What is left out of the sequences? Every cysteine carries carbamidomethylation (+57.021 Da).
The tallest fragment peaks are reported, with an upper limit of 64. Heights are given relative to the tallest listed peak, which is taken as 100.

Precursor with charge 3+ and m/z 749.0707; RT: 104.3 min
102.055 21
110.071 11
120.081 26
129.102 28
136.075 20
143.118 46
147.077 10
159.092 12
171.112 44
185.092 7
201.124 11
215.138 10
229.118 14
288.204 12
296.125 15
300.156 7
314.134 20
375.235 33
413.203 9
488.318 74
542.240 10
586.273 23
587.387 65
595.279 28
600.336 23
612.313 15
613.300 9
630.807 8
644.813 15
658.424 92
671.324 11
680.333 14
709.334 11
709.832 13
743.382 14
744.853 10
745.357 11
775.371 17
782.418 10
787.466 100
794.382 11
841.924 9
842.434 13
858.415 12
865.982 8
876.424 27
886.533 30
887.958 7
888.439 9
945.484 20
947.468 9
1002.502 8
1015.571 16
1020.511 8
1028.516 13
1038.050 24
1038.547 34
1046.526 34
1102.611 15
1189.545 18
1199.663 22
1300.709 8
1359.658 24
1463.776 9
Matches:
1. VAPTYHLYTPSEVEAVISRL	90%
PTMs: none | Observed mass: 2244.190 Da | Residues whose order the peaks leave open: V1-A2, P3-L7, R19-L20
Annotation:
- imm. E, 102.055
- imm. H, 110.071
- imm. Y, 136.075
- a2, 143.118
- b2, 171.112
- int(PS), 185.092
- int(IS), 201.124
- int(EV), 229.118
- y2, 288.204
- int(PSE-H2O), 296.125
- int(VEA), 300.156
- int(PSE), 314.134
- y3, 375.235
- int(PSEV), 413.203
- y4, 488.318
- y5, 587.387
- y11++, 600.336
- int(PTYHL), 612.313
- y6, 658.424
- b12-H2O++, 671.324
- b12++, 680.333
- b7, 782.418
- y7, 787.466
- b14++, 794.382
- y8, 886.533
- b8, 945.484
- y9, 1015.571
- b9-H2O, 1028.516
- y18++, 1038.050
- y18++ 13C, 1038.547
- b9, 1046.526
- y10, 1102.611
- y11, 1199.663
- y12, 1300.709
- b12, 1359.658
- y13, 1463.776

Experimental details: Conditions of this sample: material: tempeh; extract: SDS lysate, S-Trap tryptic peptides. The peptides result from digestion with trypsin. Setup: Orbitrap Exploris 480, HCD.